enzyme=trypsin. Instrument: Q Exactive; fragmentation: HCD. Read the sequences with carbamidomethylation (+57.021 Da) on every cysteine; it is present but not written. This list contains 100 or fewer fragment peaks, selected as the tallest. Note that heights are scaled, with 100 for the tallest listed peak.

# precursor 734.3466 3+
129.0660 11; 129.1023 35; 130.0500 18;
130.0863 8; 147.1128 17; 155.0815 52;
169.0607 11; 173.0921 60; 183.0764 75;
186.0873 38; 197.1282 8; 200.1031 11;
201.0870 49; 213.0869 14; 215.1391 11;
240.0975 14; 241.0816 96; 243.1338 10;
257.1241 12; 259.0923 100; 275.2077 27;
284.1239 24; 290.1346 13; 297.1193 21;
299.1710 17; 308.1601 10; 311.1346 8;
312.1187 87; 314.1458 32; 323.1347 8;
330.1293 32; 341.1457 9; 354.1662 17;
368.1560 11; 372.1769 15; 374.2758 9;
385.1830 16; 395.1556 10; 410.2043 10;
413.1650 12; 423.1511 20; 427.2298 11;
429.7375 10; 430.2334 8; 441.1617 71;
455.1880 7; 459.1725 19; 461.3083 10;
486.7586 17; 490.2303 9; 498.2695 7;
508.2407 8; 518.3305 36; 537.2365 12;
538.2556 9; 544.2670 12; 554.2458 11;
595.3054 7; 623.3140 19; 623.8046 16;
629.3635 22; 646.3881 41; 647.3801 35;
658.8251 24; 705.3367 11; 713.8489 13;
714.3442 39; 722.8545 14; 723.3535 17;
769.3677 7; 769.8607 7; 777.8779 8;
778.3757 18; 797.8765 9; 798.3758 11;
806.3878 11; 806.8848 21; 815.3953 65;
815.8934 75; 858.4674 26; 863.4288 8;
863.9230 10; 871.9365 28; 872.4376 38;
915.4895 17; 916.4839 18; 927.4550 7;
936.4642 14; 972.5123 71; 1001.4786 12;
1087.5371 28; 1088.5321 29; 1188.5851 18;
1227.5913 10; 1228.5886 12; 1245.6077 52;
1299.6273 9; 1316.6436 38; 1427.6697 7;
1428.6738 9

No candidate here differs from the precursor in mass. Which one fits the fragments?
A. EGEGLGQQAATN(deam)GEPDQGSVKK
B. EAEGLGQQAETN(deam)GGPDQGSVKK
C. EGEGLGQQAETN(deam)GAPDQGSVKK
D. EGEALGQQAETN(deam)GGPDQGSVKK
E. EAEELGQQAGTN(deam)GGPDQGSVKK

Best fit: E
For the b and y ions, the match counts are 8 for A, 17 for B, 8 for C, 14 for D and 24 for E.

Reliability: 0.99
Matched peaks:
- 259.0923: int(EE)
- 241.0816: int(EE-H2O)
- 312.1187: b3-H2O
- 183.0764: b2-H2O
- 815.8934: y17++ iso1
- 972.5123: y10
- 441.1617: b4-H2O
- 815.3953: y17++
- 173.0921: a2
- 1245.6077: y13
- 155.0815: int(GP)
- 201.0870: b2
- 646.3881: y6
- 714.3442: y15-NH3++
- 186.0873: int(GQ)
- 872.4376: y18++ iso1
- 1316.6436: y14
- 518.3305: y5
- 129.1023: y1-H2O
- 314.1458: int(GQQ)
- 330.1293: b3
- 1088.5321: y11 iso1
- 871.9365: y18++
- 1087.5371: y11
- 275.2077: y2
- 858.4674: y8
- 658.8251: y14++
- 629.3635: y6-NH3
- 806.8848: y17-NH3++
- 459.1725: b4
- 778.3757: y16-NH3++
- 1188.5851: y12
- 486.7586: y10++
- 147.1128: y1
- 915.4895: y9
- 354.1662: int(EEL-H2O)
- 723.3535: y15++ iso1
- 299.1710: int(LGQ)
- 385.1830: int(GQQA)
- 372.1769: int(EEL)
- 936.4642: y19++
- 722.8545: y15++
- 213.0869: int(PD)
- 713.8489: y15-H2O++
- 1228.5886: y13-NH3
- 544.2670: y11++
- 257.1241: int(QQ)
- 129.0660: int(AG)
- 215.1391: int(EL-CO)
- 427.2298: int(LGQQ)
- 200.1031: int(QA)
- 554.2458: b5-H2O
- 806.3878: y17-H2O++
- 243.1338: int(EL)
- 461.3083: y4
- 863.9230: y18-NH3++ iso1
- 429.7375: y8++
- 1227.5913: y13-H2O
- 374.2758: y3
- 1428.6738: y15-NH3 iso1
- 1299.6273: y14-NH3
- 341.1457: int(PDQ)
- 777.8779: y16-H2O++
- 130.0863: y1-NH3
- 863.4288: y18-NH3++
- 1427.6697: y15-NH3
- 927.4550: y19-H2O++